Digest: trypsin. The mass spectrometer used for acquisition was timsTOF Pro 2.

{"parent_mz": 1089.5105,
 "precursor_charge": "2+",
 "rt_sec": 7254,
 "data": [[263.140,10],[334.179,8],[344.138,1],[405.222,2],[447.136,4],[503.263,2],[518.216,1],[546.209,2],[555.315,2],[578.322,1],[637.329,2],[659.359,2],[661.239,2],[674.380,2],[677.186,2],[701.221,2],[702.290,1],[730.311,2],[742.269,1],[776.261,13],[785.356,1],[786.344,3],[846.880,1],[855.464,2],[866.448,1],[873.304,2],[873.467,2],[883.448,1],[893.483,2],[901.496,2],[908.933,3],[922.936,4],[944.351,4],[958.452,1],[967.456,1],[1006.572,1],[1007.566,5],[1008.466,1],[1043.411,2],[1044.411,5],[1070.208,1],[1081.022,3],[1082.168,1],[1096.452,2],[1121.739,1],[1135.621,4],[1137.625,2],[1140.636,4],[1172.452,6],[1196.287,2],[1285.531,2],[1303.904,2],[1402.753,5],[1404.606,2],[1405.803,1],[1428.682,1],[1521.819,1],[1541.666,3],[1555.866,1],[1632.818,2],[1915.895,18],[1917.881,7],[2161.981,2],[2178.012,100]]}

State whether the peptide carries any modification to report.
No, nothing to report.

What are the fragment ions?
{"y2+ +PF": 263.140, "y3+ +A": 334.179, "y6+ +FGV": 637.329, "y8+ +KQ": 893.483, "y9+ +L": 1006.572, "y10+ +E": 1135.621, "y13+ +PAV": 1402.753, "y15+ +DD": 1632.818, "y16++ +V": 866.448, "b4+": 447.136, "b5+ +V": 546.209, "b6+ +D": 661.239, "b7+ +D": 776.261, "b8+ +P": 873.304, "b9+ +A": 944.351, "b10+ +V": 1043.411, "b11+ +E": 1172.452, "b12+ +L": 1285.531, "b14+ +KQ": 1541.666, "b17++ +FGV": 922.936, "b18+ +A": 1915.895, "b18++": 958.452, "precursor-NH3++": 1081.022, "precursor+": 2178.012}

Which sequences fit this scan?
SDDEVDDPAVELKQFGVAPF [confident]

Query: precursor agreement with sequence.
That is an error of -4.6 ppm, since the calculated m/z is 1089.5155.